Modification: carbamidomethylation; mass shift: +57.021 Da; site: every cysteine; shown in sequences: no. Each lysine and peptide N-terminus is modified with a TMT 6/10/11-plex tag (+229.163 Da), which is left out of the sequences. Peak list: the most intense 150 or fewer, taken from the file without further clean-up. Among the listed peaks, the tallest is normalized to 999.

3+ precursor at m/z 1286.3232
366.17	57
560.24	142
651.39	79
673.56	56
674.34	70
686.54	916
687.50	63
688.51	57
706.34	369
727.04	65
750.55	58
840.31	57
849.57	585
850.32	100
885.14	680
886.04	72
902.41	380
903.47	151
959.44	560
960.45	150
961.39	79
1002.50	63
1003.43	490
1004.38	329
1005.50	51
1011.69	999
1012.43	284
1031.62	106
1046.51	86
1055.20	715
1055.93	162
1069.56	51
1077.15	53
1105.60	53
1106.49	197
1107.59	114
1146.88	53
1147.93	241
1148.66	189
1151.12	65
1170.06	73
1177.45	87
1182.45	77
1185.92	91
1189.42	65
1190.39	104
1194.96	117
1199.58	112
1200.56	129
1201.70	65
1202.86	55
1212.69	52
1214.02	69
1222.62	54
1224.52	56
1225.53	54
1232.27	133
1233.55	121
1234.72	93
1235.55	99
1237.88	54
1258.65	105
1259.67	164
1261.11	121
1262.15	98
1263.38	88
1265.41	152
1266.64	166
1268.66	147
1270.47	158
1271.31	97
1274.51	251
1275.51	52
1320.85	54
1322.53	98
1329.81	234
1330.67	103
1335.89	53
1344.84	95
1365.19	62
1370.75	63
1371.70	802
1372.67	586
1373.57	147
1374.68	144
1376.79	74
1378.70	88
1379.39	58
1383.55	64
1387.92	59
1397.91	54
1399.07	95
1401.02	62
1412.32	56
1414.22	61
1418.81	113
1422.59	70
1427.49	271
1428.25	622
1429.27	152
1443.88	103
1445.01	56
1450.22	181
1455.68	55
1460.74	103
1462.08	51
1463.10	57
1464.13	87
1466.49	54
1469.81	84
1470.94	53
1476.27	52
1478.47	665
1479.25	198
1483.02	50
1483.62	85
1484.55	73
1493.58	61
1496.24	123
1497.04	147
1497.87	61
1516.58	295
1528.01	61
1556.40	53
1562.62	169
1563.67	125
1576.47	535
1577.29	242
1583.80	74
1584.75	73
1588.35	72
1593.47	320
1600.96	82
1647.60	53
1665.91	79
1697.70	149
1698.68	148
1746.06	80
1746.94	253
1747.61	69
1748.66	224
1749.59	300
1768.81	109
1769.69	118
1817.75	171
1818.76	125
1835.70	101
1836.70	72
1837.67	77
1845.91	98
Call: SSSSQPVTPVS[Phospho]PVWSPGVAPTQPPAFPTSNPSK
How sure: fairly high
Other possibilities: n/a
Modified residues: phosphorylation on S11
Chemical formula: C165[13C]8H269N40[15N]2O55P
Monoisotopic mass: 3855.9490 Da
Error: -0.3 ppm
Matched intensity: 53%
Protein match: Synaptopodin-2 (SYNPO2, Q9UMS6)
Location: 767-799
Neutral mass: 3855.948 Da
Order not fixed by the main ion series: S1-Q5, P6-V7, P9-V10, S11-V13, P16-V18, P20-Q22, P27-S29, P31-K33
Labelled peaks:
mz,ion
560.24,y3
674.34,y4
686.54,y11^2+
706.34,b5
849.57,y14^2+
885.14,y15^2+
902.41,b7
903.47,b7 iso1
959.44,y7
960.45,y7 iso1
1003.43,b8
1004.38,b8 iso1
1011.69,y18^2+
1031.62,b19-H3PO4^2+
1055.20,y19^2+
1106.49,y8
1107.59,y8 iso1
1147.93,y20^2+
1177.45,y9
1199.58,b10
1268.66,b11-H3PO4
1274.51,y10
1275.51,y10 iso1
1329.81,y23^2+
1371.70,y11
1372.67,y11 iso1
1378.70,y25-H3PO4^2+
1418.81,y25-H2O^2+
1478.47,y26^2+
1562.62,b13
1563.67,b13 iso1
1576.47,y28^2+
1697.70,b31^2+ or y14
1748.66,b14
1749.59,b14 iso1
1768.81,y15
1769.69,y15 iso1
1817.75,b15-H2O
1835.70,b15
1836.70,b15 iso1

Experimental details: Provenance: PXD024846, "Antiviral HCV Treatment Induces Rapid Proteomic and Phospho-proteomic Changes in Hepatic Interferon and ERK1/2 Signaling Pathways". The sample under study is from Homo sapiens. Lysates reduced, alkylated, methanol/chloroform precipitated, LysC/trypsin digested, TMT10plex labelled, pooled; Fe-NTA phosphopeptide enrichment; nanoLC C18 Orbitrap, SPS-MS3 (HCD) and a second HCD-MS2 ion-trap analysis. Sample details: material: liver biopsy; clinical group: chronic hepatitis C virus infection; treatment: before and after direct-acting antiviral therapy mixed in TMT plex. Note that the instrument was Orbitrap Fusion. Fragments were measured at unit resolution, so match them within 0.5 m/z.